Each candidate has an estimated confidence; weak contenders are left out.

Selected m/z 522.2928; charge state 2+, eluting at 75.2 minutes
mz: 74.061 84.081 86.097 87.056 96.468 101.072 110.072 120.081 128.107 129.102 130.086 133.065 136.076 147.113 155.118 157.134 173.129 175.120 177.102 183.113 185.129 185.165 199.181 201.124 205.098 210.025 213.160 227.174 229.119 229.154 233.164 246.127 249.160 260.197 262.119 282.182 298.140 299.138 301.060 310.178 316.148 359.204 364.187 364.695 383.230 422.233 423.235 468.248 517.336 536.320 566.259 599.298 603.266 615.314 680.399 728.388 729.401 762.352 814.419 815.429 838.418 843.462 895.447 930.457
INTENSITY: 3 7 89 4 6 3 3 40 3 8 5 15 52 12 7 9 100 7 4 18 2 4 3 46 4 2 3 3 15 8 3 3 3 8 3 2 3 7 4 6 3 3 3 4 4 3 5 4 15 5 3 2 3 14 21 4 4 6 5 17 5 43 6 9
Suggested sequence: SLYYGSILK
Match confidence: 0.98
Also possible: none found
Chemical formula: C50H78N10O14; Bonds covered: 5 of 8; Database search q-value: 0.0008; From protein: Cnx-1 (WBGene00118130, A0A2A6CHY3); Position in protein: 268-276; Organism: Pristionchus pacificus; Observed mass: 1042.571 Da; Order not shown by the fragments: S1-L2, G5-I7
Matched peaks:
y1+ 147.113
y2+ 260.197
y5+ 517.336
y6+ 680.399
y7+ 843.462
y7++ 422.233
b2+ 201.124
b3+ 364.187
y1-H2O+ 129.102
y1-NH3+ 130.086
b2-H2O+ 183.113
b5-H2O+ 566.259
a2+ 173.129
internal IL-CO 199.181
internal IL 227.174
imm. K-NH3 84.081
imm. L/I 86.097
imm. Y 136.076
Probably mixed in: LDSIFGTYK, charge 2, m/z 522.27; its peaks: b2+ 229.119, y2+ 310.178, b3+ 316.148, y4+ 468.248, y5+ 615.314, y7+ 815.429, y8+ 930.457

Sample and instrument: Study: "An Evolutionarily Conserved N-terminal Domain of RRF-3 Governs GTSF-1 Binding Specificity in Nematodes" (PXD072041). The study covers Caenorhabditis briggsae and Pristionchus pacificus. The sample: material: whole animals (gravid adults); genotype: wild type; treatment: IgG control (rabbit IgG); time: adult; extract: immunoprecipitation. Peptides were generated by digestion with trypsin. Data were collected with HCD fragmentation on Q Exactive Plus.